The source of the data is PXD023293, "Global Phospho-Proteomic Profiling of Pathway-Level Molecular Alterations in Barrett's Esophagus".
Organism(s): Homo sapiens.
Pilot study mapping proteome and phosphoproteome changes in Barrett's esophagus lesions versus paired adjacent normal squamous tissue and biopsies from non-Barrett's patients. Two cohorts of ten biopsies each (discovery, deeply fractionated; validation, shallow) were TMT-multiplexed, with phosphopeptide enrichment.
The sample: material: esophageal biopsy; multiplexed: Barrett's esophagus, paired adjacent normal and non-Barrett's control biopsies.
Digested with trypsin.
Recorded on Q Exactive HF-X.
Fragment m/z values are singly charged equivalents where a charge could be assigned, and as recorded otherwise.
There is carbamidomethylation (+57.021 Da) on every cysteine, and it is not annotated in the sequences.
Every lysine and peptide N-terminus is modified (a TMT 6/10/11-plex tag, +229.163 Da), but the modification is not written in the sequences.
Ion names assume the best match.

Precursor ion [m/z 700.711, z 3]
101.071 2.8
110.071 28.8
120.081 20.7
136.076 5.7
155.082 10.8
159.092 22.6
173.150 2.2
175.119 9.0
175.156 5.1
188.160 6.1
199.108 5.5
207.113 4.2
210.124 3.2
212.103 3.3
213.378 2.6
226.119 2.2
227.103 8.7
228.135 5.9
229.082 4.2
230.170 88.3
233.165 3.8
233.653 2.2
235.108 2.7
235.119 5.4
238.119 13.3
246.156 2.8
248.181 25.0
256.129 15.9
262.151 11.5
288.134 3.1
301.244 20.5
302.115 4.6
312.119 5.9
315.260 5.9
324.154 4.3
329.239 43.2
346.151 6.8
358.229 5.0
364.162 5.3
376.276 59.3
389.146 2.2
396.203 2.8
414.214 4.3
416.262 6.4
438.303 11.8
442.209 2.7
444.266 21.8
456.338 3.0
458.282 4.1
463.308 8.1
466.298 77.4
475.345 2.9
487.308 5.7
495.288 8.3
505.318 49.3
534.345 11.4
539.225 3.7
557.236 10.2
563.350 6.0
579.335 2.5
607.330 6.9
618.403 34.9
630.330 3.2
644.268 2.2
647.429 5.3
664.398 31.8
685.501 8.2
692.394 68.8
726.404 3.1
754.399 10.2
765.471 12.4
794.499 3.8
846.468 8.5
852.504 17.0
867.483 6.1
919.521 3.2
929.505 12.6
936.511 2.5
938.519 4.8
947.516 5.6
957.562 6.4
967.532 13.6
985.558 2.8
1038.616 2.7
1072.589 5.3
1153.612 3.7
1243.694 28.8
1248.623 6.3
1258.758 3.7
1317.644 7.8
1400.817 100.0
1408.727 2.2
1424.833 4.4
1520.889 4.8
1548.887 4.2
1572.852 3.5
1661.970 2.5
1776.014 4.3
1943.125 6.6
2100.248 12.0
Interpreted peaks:
376.276 → y1 +K
505.318 → y2 +E
618.403 → y3 +L
765.471 → y4 +F
852.504 → y5 +S
967.532 → y6 +D
1153.612 → y7 +W
1408.727 → y10 +PGT
329.239 → b1 +V
466.298 → b2 +H
233.653 → b2++
563.350 → b3 +P
692.394 → b4 +E
846.468 → b6 +PG
947.516 → b7 +T
1248.623 → b9 +WD
487.308 → y2-H2O
929.505 → b7-H2O
1317.644 → b10-H2O
301.244 → a1
438.303 → a2
664.398 → a4
919.521 → a7
155.082 → PG internal
199.108 → PE-CO internal
207.113 → SF-CO internal
227.103 → PE internal
235.108 → SF internal
235.119 → HP internal
238.119 → PGT-H2O internal
256.129 → PGT internal
288.134 → TW internal
302.115 → WD internal
324.154 → PEP internal
346.151 → HPE-H2O internal
364.162 → HPE internal
389.146 → WDS internal
442.209 → PGTW internal
557.236 → PGTWD internal
644.268 → PGTWDS internal
110.071 → imm H
120.081 → imm F
159.092 → imm W
230.170 → cleaved tag
Match: VHPEPGTWDSFLEK, probability 99%
Modified residues: only the fixed ones | Calculated mass: 2099.1093 Da | Cleavages seen: 12 of 13 | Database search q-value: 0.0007 | From protein: Sulfotransferase 1A1 (SULT1A1, P50225) | Species: Homo sapiens | Measured neutral mass: 2099.111 Da